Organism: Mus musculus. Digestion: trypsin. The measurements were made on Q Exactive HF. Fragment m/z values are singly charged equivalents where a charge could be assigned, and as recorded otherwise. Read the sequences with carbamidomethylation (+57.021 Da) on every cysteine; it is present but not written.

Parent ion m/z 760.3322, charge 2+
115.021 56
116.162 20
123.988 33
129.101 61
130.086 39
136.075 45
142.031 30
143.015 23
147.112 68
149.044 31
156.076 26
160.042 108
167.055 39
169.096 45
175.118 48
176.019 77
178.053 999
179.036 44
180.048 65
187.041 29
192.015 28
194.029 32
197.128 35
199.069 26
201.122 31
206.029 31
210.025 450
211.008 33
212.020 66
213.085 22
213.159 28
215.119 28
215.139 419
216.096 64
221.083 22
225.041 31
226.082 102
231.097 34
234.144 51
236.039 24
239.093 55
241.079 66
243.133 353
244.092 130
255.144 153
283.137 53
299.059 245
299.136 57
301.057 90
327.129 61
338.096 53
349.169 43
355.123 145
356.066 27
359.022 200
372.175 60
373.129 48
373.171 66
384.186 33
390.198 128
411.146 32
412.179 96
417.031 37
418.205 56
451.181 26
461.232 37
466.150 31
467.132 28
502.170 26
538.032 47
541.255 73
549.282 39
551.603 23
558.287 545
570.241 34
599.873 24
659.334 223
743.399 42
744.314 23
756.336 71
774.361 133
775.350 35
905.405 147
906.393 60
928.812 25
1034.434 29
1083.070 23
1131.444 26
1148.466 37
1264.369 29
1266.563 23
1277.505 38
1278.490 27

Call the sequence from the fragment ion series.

For the precursor at m/z 760.3322 in charge state 2+, the neutral mass is 1518.650 Da.

For the y series, read from the C-terminus and start from water plus a proton (19.018):
y1 147.112: +128.094 = K
y3 390.198: +243.086 = a gap (could be D + Q, or E + N, or G + W, in either order)
y4 461.232: +71.034 = A
y5 558.287: +97.055 = P
y6 659.334: +101.047 = T
y7 774.361: +115.027 = D
y8 905.405: +131.044 = M
y9 1034.434: +129.029 = E
Remaining mass between the last y ion and MH+: 485.22 = a gap, left open

Starting from a proton (1.007), the b series reads from the N-terminus:
b2 243.133: +242.126 = a gap (could be E + L/I, or K + N, in either order)
b3 372.175: +129.042 = E

Between the cleavages of b 372.175 and y 1034.434, by the precursor mass: 114.06 = N

Result: (242.126 Da)ENEMDTPA(243.086 Da)K, incomplete where a mass is shown.

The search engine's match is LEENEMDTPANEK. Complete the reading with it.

Gap 242.126 -> LE (242.127)
Gap 243.086 -> NE (243.086)
Its calculated mass is 1518.651 Da, and the precursor gives 1518.650.

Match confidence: very high
Matched peaks: 558.287 y(5), 215.139 a(2), 243.133 b(2), 659.334 y(6), 905.405 y(8), 774.361 y(7), 390.198 y(3), 412.179 int PANE, 541.255 y(5)-17, 147.112 y(1), 373.171 y(3)-17, 129.101 y(1)-18, 372.175 b(3), 130.086 y(1)-17, 461.232 y(4), 384.186 int TPAN, 1034.434 y(9)